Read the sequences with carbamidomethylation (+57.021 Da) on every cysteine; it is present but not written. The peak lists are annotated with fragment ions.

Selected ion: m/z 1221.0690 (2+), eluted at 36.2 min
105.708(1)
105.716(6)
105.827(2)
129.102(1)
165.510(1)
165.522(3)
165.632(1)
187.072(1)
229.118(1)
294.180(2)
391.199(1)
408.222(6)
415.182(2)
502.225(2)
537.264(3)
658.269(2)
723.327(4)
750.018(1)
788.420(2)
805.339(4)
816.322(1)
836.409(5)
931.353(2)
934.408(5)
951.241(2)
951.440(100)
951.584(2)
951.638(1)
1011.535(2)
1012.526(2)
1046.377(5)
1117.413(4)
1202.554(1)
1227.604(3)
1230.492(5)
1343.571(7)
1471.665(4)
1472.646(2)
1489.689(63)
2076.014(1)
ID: no reliable match
Observed mass: 2440.123 Da

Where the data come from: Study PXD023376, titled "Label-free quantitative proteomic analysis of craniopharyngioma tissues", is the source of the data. Sample: Homo sapiens. Recorded for this sample: material: tumor tissue; clinical group: adamantinomatous craniopharyngioma. For digestion, trypsin was used. Instrument: Q Exactive Plus (fragmentation by HCD).